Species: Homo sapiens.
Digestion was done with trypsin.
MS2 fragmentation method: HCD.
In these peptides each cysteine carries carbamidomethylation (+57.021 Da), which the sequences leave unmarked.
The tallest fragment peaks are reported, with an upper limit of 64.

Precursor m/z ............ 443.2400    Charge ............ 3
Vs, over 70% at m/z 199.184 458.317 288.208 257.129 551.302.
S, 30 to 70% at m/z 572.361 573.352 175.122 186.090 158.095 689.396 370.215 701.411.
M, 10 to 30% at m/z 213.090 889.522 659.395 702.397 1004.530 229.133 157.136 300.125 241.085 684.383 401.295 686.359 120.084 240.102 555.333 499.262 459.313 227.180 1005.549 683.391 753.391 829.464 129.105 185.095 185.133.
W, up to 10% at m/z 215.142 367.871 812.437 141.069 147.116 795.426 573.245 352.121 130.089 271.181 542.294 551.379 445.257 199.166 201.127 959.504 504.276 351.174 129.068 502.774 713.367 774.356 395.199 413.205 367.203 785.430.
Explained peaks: [(157.136, "int(AL-CO)"), (158.095, "a2+"), (175.122, "y1+"), (185.133, "int(AL)"), (186.090, "b2+"), (199.184, "int(LL-CO)"), (227.180, "int(LL)"), (229.133, "a3+"), (240.102, "b3-NH3+"), (257.129, "b3+"), (271.181, "y2-NH3+"), (288.208, "y2+"), (370.215, "b4+"), (401.295, "y3+"), (458.317, "y4+"), (499.262, "b5+"), (555.333, "y5-NH3+"), (572.361, "y5+"), (683.391, "y6-H2O+"), (684.383, "y6-NH3+"), (701.411, "y6+"), (812.437, "y7-NH3+"), (829.464, "y7+")]
Suggested sequence: NAALEQENGLLR 99%
Mods: none
Mass error: +6.8 ppm
Matched intensity: 58%
Bond coverage: 10 of 11
Taxon: Homo sapiens
Precursor neutral mass: 1326.698 Da